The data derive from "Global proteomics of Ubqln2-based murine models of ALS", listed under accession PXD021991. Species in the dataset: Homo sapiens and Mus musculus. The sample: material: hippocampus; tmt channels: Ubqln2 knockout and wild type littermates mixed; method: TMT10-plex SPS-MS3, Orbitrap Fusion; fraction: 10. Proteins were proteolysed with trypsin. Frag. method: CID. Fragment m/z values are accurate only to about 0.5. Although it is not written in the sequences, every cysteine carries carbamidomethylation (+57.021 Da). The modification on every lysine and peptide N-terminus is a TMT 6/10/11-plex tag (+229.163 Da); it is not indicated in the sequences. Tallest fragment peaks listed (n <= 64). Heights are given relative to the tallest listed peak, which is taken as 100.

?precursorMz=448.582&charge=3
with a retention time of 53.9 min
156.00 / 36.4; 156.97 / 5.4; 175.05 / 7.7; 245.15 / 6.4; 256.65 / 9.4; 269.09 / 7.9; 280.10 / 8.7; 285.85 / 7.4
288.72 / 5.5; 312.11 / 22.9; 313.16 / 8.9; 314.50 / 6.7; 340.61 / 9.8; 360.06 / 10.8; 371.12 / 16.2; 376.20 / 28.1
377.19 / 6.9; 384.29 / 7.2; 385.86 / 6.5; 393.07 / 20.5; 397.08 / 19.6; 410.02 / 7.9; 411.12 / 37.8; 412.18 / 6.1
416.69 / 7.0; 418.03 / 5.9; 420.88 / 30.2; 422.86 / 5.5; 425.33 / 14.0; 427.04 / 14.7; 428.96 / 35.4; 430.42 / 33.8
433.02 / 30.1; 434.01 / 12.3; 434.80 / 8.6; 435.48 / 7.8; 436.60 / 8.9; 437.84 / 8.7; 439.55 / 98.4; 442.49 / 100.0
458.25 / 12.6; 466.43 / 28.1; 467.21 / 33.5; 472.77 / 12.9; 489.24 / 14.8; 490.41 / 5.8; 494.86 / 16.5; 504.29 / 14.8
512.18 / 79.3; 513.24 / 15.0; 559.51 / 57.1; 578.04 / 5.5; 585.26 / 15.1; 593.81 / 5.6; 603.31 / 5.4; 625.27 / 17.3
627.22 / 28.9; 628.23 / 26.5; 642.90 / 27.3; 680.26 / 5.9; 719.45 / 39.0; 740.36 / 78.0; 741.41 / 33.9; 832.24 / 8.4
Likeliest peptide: SIQ(deam)CLTVHR
Probability correct: 0.99
Lower-ranked matches: none in contention
Modified residues: deamidation on Q3; Chemical formula: C54[13C]4H99N16[15N]O17S; Monoisotopic mass: 1342.7230 Da; Matched intensity: 40%; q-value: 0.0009; Protein match: WD repeat-containing protein 1 (Wdr1, O88342); Location: 322-330; Organism: Mus musculus
Peak annotations:
156.00 / 36.4 [?]; 156.97 / 5.4 [?]; 175.05 / 7.7 [y1]; 245.15 / 6.4 [?]; 256.65 / 9.4 [y4^2]; 269.09 / 7.9 [?]; 280.10 / 8.7 [?]; 285.85 / 7.4 [?]
288.72 / 5.5 [?]; 312.11 / 22.9 [y2]; 313.16 / 8.9 [?]; 314.50 / 6.7 [?]; 340.61 / 9.8 [?]; 360.06 / 10.8 [b4^2]; 371.12 / 16.2 [?]; 376.20 / 28.1 [?]
377.19 / 6.9 [?]; 384.29 / 7.2 [y6-18^2]; 385.86 / 6.5 [?]; 393.07 / 20.5 [y6^2 or y3-18]; 397.08 / 19.6 [?]; 410.02 / 7.9 [?]; 411.12 / 37.8 [y3]; 412.18 / 6.1 [?]
416.69 / 7.0 [b5^2]; 418.03 / 5.9 [?]; 420.88 / 30.2 [?]; 422.86 / 5.5 [?]; 425.33 / 14.0 [?]; 427.04 / 14.7 [?]; 428.96 / 35.4 [?]; 430.42 / 33.8 [b2]
433.02 / 30.1 [?]; 434.01 / 12.3 [?]; 434.80 / 8.6 [?]; 435.48 / 7.8 [?]; 436.60 / 8.9 [?]; 437.84 / 8.7 [?]; 439.55 / 98.4 [?]; 442.49 / 100.0 [precursor-18^3]
458.25 / 12.6 [?]; 466.43 / 28.1 [?]; 467.21 / 33.5 [b6^2]; 472.77 / 12.9 [?]; 489.24 / 14.8 [?]; 490.41 / 5.8 [?]; 494.86 / 16.5 [?]; 504.29 / 14.8 [?]
512.18 / 79.3 [y4]; 513.24 / 15.0 [y4+i]; 559.51 / 57.1 [b3]; 578.04 / 5.5 [?]; 585.26 / 15.1 [b8^2]; 593.81 / 5.6 [?]; 603.31 / 5.4 [?]; 625.27 / 17.3 [y5]
627.22 / 28.9 [?]; 628.23 / 26.5 [?]; 642.90 / 27.3 [?]; 680.26 / 5.9 [?]; 719.45 / 39.0 [b4]; 740.36 / 78.0 [?]; 741.41 / 33.9 [?]; 832.24 / 8.4 [b5]